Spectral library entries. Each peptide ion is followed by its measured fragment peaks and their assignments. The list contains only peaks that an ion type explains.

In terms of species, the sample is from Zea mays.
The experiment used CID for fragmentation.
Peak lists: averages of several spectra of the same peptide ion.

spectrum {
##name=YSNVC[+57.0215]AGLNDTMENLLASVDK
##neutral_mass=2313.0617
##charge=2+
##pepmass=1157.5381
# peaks
365.141  51 [b3]; 436.210  47 [a4]; 448.233  67 [y4]; 464.205  68 [b4]; 519.269  87 [y5]; 596.242  19 [a5]; 606.223  16 [b5-H2O]; 607.205  7 [b5-NH3];
624.228  76 [b5]; 632.352  89 [y6]; 667.284  31 [a6]; 678.250  55 [b6-NH3]; 695.268  100 [b6]; 752.295  43 [b7]; 837.377  16 [y16-NH3++]; 848.361  43 [b8-NH3];
859.482  24 [y8]; 860.474  21 [y8 13C]; 865.369  42 [b8]; 925.919  70 [y17++]; 975.462  21 [y18++]; 979.418  19 [b9]; 988.520  26 [y9]; 989.525  29 [y9 13C];
1032.480  27 [y19++]; 1119.573  16 [y10]; 1148.510  49 [p-H2O++]; 1148.996  33 [p-NH3++]; 1220.598  27 [y11]; 1335.638  22 [y12]; 1449.675  14 [y13]
}
Confidence in the match: 0.99

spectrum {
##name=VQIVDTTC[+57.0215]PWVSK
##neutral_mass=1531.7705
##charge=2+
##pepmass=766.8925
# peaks
228.131  37 [b2]; 333.207  12 [y3]; 341.210  49 [b3]; 429.224  5 [int. IVDT]; 439.208  6 [y7++]; 440.278  18 [b4]; 538.280  10 [b5-NH3]; 555.303  14 [b5];
616.335  63 [y5]; 638.352  9 [b6-H2O]; 653.321  20 [y11++]; 656.352  12 [b6]; 708.347  11 [y12-H2O++]; 717.350  11 [y12++]; 757.879  12 [p-H2O++]; 758.387  17 [p-H2O++ 13C];
758.878  14 [p-H2O++ 13C2]; 776.364  35 [y6]; 877.409  26 [y7]; 899.420  6 [b8-H2O]; 978.464  42 [y8]; 1076.463  6 [y9-NH3]; 1093.483  100 [y9]; 1192.559  72 [y10];
1305.637  43 [y11]; 1386.670  5 [b12]
}
Confidence in the match: 0.99

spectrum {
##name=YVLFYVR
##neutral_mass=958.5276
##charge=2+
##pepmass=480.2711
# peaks
235.151  3 [a2]; 261.156  1 [int. LF]; 311.133  2 [int. FY]; 420.212  2 [y3-NH3]; 424.224  3 [int. LFY]; 437.241  16 [y3]; 567.279  5 [y4-NH3]; 584.308  40 [y4];
680.362  4 [y5-NH3]; 697.390  100 [y5]; 796.460  17 [y6]
}
Confidence in the match: 0.98

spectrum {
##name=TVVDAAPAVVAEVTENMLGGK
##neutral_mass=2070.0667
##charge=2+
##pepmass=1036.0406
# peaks
415.211  16 [b4]; 468.239  23 [b5-H2O]; 486.247  36 [b5]; 529.292  15 [a6]; 557.284  100 [b6]; 619.315  9 [y6]; 725.373  17 [b8]; 748.353  12 [y7];
757.888  33 [y15++]; 758.388  36 [y15++ 13C]; 793.405  14 [y16++]; 824.440  31 [b9]; 849.401  19 [y8]; 935.971  13 [y19++]; 948.469  15 [y9]; 1077.515  14 [y10];
1148.545  24 [y11]; 1247.611  22 [y12]; 1514.773  25 [y15]
}
Confidence in the match: 0.99

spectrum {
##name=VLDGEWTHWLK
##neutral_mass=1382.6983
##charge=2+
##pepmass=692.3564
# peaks
239.112  6 [int. TH]; 260.194  6 [y2]; 385.213  6 [b4]; 446.269  19 [y3]; 447.279  6 [y3 13C]; 486.254  7 [a5]; 488.173  5 [int. DGEW]; 514.246  17 [b5];
520.250  7 [y8-NH3++]; 528.756  8 [y8++]; 538.263  5 [int. THWL]; 577.260  18 [y9-H2O++]; 583.327  32 [y4]; 586.269  47 [y9++]; 642.809  39 [y10++]; 643.313  45 [y10++ 13C];
682.304  12 [b6-H2O]; 683.347  14 [p-H2O++]; 683.836  7 [p-NH3++]; 684.370  55 [y5]; 700.323  9 [b6]; 870.447  67 [y6]; 920.424  6 [b8-H2O]; 938.424  22 [b8];
982.486  7 [y7-NH3]; 999.482  16 [y7]; 1056.515  58 [y8]; 1124.495  14 [b9]; 1153.535  8 [y9-H2O]; 1154.519  22 [y9-NH3]; 1171.538  100 [y9]; 1209.576  5 [a10];
1237.609  6 [b10]; 1284.625  9 [y10]
}
Confidence in the match: 0.99